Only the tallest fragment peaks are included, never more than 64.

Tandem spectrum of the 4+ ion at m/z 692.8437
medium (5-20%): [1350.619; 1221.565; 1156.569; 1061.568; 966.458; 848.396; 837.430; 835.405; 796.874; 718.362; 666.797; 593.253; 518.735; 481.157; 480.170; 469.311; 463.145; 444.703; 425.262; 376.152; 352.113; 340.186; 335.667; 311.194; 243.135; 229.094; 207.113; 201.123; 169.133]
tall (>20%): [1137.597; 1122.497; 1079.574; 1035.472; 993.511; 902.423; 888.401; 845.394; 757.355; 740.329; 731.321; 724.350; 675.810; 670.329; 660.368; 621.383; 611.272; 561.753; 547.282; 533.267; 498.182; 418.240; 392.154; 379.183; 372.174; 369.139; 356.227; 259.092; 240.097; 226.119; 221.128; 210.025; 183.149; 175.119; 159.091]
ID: (pyro)-QQEELLLKNPIEEVSFMSHDKDR
Assignment confidence: 0.99
PTMs: cyclisation to pyroglutamate on the N-terminus
Molecular formula: C120H190N32O41S
Calculated monoisotopic mass: 2767.3487 Da
Intensity explained: 73%
Bonds covered: 20 of 22
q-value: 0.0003
Protein's organism: Salmo salar
Observed mass: 2767.346 Da
Peak annotations:
- 175.119: y1
- 240.097: b2
- 243.135: internal EL
- 259.092: internal EE
- 335.667: y5^2+
- 340.186: internal PIE
- 352.113: b3-NH3
- 356.227: internal LKN
- 369.139: b3
- 372.174: internal EEL
- 379.183: y6^2+
- 418.240: y3
- 444.703: y7^2+
- 469.311: internal LLKN
- 480.170: b4-H2O
- 481.157: b4-NH3
- 498.182: b4
- 533.267: y4
- 561.753: y9^2+
- 593.253: b5-H2O
- 611.272: b5
- 666.797: y11-H2O^2+
- 670.329: y5
- 675.810: y11^2+
- 724.350: b6
- 731.321: y12-H2O^2+
- 740.329: y12^2+
- 757.355: y6
- 796.874: y13^2+
- 837.430: b7
- 845.394: y14^2+
- 888.401: y7
- 902.423: y15^2+
- 966.458: y16^2+
- 1035.472: y8
- 1061.568: b9-H2O
- 1079.574: b9
- 1122.497: y9
- 1221.565: y10
- 1350.619: y11

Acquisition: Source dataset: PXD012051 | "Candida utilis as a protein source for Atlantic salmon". Organism: Salmo salar. Sample conditions: material: blood plasma. The enzyme used for digestion was trypsin. The peptides were measured on Q Exactive.